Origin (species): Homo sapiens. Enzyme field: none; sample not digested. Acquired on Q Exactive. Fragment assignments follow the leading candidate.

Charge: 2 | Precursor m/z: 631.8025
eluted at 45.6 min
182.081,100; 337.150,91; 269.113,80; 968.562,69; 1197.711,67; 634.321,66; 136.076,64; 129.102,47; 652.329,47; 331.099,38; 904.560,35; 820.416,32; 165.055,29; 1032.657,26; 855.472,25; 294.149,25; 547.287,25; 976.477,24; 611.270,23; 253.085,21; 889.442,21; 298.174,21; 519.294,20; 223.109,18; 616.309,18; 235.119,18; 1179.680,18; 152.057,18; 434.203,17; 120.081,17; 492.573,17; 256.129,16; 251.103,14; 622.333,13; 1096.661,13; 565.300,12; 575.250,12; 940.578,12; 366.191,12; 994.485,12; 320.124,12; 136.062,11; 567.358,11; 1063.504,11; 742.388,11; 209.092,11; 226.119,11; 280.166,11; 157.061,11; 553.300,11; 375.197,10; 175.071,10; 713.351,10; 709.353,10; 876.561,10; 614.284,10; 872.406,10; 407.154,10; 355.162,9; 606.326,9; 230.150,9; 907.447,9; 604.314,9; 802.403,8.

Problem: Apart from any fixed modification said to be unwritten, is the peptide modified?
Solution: No modifications to list.

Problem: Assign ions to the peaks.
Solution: 182.081 -> y1 | 269.113 -> y2 | 611.270 -> y6 | 355.162 -> b3 | 565.300 -> b5 | 652.329 -> b6 | 820.416 -> b8 | 907.447 -> b9 | 994.485 -> b10 | 251.103 -> y2-H2O | 209.092 -> b2-H2O | 337.150 -> b3-H2O | 434.203 -> b4-H2O | 547.287 -> b5-H2O | 634.321 -> b6-H2O | 802.403 -> b8-H2O | 889.442 -> b9-H2O | 976.477 -> b10-H2O | 1063.504 -> b11-H2O | 157.061 -> internal-SS-H2O | 175.071 -> internal-SS | 226.119 -> internal-PQ | 256.129 -> internal-SPA | 280.166 -> internal-PLS-H2O | 298.174 -> internal-PLS | 553.300 -> internal-PLSPAS | 136.076 -> imm Y

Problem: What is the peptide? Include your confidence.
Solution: EPQPLSPASSSY (near certain)